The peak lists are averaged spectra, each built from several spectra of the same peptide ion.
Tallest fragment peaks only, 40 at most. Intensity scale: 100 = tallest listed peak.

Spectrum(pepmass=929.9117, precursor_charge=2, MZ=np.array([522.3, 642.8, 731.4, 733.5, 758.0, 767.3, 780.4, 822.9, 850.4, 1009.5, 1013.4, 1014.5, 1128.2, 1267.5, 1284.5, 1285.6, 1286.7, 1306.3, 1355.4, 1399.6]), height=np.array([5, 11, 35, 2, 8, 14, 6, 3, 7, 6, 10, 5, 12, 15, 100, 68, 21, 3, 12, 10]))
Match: TDENDPINNDNLNNTR
Probability correct: 90%
Modified residues: none
Monoisotopic mass: 1857.8089 Da
Matched intensity: 83%
Bond coverage: 5 of 15
From protein: U1 small nuclear ribonucleoprotein C (PF08_0084, Q8IAW3)
Residues: 187-202
Stretches of unproven order: T1-N4, P6-N9, N11-L12, N13-R16
Interpreted peaks: 731.4 -> y6, 1284.5 -> y11, 642.8 -> y11(2+), 1399.6 -> y12, 1013.4 -> b9, 1128.2 -> b10, 1355.4 -> b12, 1267.5 -> y11-NH3, 767.3 -> b7-H2O, 1014.5 -> b9 M+1, 1285.6 -> y11 M+1

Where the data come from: The sample under study is from Plasmodium falciparum. These are CID spectra. Fragments were measured at unit resolution, so match them within 0.5 m/z.